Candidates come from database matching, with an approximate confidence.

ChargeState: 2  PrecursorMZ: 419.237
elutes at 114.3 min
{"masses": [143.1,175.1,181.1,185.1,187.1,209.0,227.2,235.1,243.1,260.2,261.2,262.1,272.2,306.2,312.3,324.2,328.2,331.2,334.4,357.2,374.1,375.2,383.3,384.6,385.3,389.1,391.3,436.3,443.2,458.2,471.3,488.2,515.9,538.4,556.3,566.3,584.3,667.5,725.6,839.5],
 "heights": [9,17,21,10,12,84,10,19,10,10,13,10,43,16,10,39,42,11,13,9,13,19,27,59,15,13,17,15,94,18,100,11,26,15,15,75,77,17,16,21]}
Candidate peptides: {"TGLFFPR": "60%", "SLALMFR": "5%", "anything else": "35%"}
Neutral mass: 836.459 Da
Fragment ions (top candidate): 175.1 (y1); 272.2 (y2 or b3); 538.4 (a5); 566.3 (y4)

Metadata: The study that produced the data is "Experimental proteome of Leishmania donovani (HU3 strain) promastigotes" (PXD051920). Organism of origin: Leishmania donovani. Sample conditions: strain: HU3; material: promastigote cells; time: mid-logarithmic growth phase; medium: RPMI with 10% fetal bovine serum and hemin. Enzyme used for proteolysis: trypsin. Measurements were performed with LTQ Orbitrap Velos as the instrument. Fragment masses are of low resolution, good to about 0.5 m/z.